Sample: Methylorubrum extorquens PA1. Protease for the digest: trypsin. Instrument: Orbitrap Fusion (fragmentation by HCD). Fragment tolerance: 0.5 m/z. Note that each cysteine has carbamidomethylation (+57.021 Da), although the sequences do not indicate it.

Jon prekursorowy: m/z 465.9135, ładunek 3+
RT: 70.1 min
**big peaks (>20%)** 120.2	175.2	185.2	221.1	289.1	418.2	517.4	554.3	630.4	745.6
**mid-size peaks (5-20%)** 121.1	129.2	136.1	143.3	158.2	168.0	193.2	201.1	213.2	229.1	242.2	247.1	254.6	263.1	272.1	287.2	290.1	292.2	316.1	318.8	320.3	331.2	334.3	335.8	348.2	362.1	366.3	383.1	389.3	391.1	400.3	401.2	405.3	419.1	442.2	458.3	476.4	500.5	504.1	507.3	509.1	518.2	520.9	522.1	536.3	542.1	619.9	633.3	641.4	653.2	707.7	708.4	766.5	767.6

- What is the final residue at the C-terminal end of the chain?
  It is arginine (R).

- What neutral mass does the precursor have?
  1394.719 Da = 3 × (m/z − 1.00728).

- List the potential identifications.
  IVYGAFDIVENR (confident, 99%)

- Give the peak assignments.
  175.2 y1, 289.1 y2, 418.2 y3, 517.4 y4, 630.4 y5, 213.2 b2, 504.1 b5, 766.5 b7, 554.3 b10++, 158.2 y1-NH3, 272.1 y2-NH3, 185.2 a2, 348.2 a3, 120.2 immonium F, 136.1 immonium Y, 419.1 y3 isotope, 518.2 y4 isotope

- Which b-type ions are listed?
  b2, b5, b7 and b10.

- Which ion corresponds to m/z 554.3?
  What appears at m/z 554.3 is b10++, namely the first 10 residues (IVYGAFDIVE), charge 2+.

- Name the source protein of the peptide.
  Small ribosomal subunit protein uS7 (rpsG, A9W4P7), residues 42 to 53.

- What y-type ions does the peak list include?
  y1, y2, y3, y4 and y5.